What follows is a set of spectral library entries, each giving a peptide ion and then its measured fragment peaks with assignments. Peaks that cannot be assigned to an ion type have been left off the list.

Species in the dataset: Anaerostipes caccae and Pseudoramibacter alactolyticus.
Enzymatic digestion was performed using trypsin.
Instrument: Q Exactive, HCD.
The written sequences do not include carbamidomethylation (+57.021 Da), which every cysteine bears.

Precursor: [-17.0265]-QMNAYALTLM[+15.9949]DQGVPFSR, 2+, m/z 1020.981
169.134 = 4 int(VP-CO)
175.118 = 8 y1
197.127 = 3 int(VP)
215.139 = 3 int(LT)
243.079 = 4 b2
245.126 = 7 y2-NH3
357.122 = 38 b3
400.166 = 6 a4
428.159 = 46 b4
489.244 = 7 y4-NH3
506.272 = 100 y4
591.222 = 27 b5
605.338 = 5 y5
662.263 = 18 b6
662.363 = 8 y6
790.419 = 13 y7
858.378 = 7 b8-H2O
876.388 = 5 b8
905.447 = 17 y8
971.466 = 7 b9-H2O
1052.487 = 6 y9
1101.569 = 4 y10-CH4SO
1165.562 = 6 y10
1266.621 = 13 y11
Confidence: 95%